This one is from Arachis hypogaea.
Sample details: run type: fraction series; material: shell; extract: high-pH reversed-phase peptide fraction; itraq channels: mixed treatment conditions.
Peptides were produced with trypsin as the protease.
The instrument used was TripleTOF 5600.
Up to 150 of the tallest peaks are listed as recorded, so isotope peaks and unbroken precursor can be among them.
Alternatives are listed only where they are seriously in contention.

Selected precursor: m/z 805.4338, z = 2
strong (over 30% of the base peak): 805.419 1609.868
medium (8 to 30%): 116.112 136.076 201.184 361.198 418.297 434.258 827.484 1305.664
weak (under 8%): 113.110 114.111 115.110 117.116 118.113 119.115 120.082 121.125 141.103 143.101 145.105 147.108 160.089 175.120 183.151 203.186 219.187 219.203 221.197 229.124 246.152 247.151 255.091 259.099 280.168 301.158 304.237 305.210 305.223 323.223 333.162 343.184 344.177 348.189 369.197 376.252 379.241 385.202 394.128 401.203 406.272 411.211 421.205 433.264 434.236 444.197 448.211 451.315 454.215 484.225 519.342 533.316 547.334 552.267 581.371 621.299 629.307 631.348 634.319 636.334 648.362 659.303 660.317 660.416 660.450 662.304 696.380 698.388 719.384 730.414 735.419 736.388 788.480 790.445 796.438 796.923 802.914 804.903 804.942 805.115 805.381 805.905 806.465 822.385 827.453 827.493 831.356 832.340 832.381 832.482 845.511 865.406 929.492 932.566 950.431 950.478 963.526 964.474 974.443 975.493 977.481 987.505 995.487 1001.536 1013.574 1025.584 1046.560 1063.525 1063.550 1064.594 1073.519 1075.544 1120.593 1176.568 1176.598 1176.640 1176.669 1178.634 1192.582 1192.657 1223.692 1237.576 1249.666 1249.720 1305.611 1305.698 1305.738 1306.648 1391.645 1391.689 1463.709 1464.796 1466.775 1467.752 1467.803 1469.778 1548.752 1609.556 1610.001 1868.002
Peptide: (+304.21)-ELIQGFQEWR
Chance of being right: 99%
Mods: an iTRAQ 8-plex tag on the N-terminus
Molecular formula: C67[13C]7H112N19[15N]O20
Matched intensity: 21%
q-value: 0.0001
Fragment assignments:
113.110  reporter
114.111  reporter
115.110  reporter
116.112  reporter
117.116  reporter
118.113  reporter
119.115  reporter
175.120  y1
305.210  cleaved tag
343.184  y2-H2O
344.177  y2-NH3
361.198  y2
434.258  b1
519.342  a2
547.334  b2
660.416  b3
788.480  b4
796.438  prec-H2O^2
796.923  prec-NH3^2
822.385  y6
827.484  b5-H2O
845.511  b5
950.431  y7
1063.525  y8
1176.598  y9
1249.666  b8